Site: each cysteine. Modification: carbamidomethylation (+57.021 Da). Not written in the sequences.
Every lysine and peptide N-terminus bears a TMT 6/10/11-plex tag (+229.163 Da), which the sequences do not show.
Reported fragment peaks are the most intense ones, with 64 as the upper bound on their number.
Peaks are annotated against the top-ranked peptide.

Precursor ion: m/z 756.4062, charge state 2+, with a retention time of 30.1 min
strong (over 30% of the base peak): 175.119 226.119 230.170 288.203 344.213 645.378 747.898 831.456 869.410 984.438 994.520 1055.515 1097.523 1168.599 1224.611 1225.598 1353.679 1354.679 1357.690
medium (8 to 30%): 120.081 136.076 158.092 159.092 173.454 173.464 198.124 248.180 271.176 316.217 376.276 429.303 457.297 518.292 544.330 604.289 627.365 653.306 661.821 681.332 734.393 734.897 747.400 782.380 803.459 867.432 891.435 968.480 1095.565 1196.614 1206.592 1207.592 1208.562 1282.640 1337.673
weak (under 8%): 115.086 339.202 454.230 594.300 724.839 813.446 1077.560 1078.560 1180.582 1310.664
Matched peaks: y1 = 175.119, y2 = 288.203, y4 = 518.292, y6 = 867.432, y7 = 968.480, y8 = 1055.515, y9 = 1168.599, b1 = 344.213, b2 = 457.297, b3 = 544.330, b4 = 645.378, b5 = 831.456, b6 = 994.520, b7 = 1095.565, b8 = 1224.611, y1-17 = 158.092, y2-17 = 271.176, b4-18 = 627.365, b5-18 = 813.446, b7-18 = 1077.560, b8-18 = 1206.592, b8-17 = 1207.592, a1 = 316.217, a2 = 429.303, a5 = 803.459, a8 = 1196.614, parent-18^2 = 747.400, parent-17^2 = 747.898, imm Y = 136.076, imm W = 159.092, intact tag = 230.170, b7-18 M+1 = 1078.560
Best hit: NLSTWYTELR
Confidence: 0.99
Calculated monoisotopic mass: 1510.7983 Da
Matched intensity: 53%
Backbone bonds with an ion: 9 of 9
Neutral mass: 1510.798 Da

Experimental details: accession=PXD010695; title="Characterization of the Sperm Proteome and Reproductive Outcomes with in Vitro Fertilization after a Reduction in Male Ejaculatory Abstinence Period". Origin (species): Homo sapiens. Recorded for this sample: material: sperm from semen; clinical group: normal. The digesting enzyme was trypsin. Precursors were fragmented using HCD; instrument: Orbitrap Fusion.